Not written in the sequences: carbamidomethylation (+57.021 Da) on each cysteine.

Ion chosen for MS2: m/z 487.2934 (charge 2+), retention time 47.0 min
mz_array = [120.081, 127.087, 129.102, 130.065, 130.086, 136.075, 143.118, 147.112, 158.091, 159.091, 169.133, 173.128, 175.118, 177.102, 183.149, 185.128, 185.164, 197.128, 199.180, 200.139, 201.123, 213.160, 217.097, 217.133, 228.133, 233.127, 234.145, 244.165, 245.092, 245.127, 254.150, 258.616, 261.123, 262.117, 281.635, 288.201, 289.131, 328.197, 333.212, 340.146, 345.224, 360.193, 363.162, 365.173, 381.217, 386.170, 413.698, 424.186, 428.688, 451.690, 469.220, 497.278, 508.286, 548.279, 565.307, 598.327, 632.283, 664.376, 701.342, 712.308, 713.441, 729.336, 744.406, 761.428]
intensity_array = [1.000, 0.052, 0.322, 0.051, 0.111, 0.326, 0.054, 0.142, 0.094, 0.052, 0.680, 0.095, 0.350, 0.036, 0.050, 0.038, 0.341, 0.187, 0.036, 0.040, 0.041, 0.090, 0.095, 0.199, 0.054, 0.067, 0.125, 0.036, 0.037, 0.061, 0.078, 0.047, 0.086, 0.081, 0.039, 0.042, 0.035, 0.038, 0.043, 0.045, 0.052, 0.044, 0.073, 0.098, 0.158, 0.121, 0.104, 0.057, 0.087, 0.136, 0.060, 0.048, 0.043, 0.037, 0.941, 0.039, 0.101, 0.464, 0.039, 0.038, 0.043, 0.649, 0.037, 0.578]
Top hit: LVPVGYGIR
Confidence: secure
Mods: none; Molecular formula: C46H76N12O11; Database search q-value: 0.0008; From protein: Elongation factor 1-delta (Eef1d, P57776); Protein's organism: Mus musculus; Precursor neutral mass: 972.572 Da
Interpreted peaks: 136.075 [imm. Y], 158.091 [y1-NH3+], 175.118 [y1+], 185.164 [a2+], 213.160 [b2+], 254.150 [PVG internal], 288.201 [y2+], 328.197 [y3-NH3+], 345.224 [y3+], 381.217 [y7++], 508.286 [y4+], 548.279 [y5-NH3+], 565.307 [y5+], 664.376 [y6+], 744.406 [y7-NH3+], 761.428 [y7+]

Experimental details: The specimen is from Mus musculus. Lysis in urea/thiourea/SDS buffer, DTT reduction, IAM alkylation, trypsin digestion; high-pH reversed-phase fractionation into five fractions; Ultimate 3000 nanoLC with Q Exactive HF data-dependent MS/MS. The sample: material: male germ cells; fraction: fraction 5. The protein sample was treated with trypsin for digestion. Instrument: Q Exactive HF; fragmentation: HCD.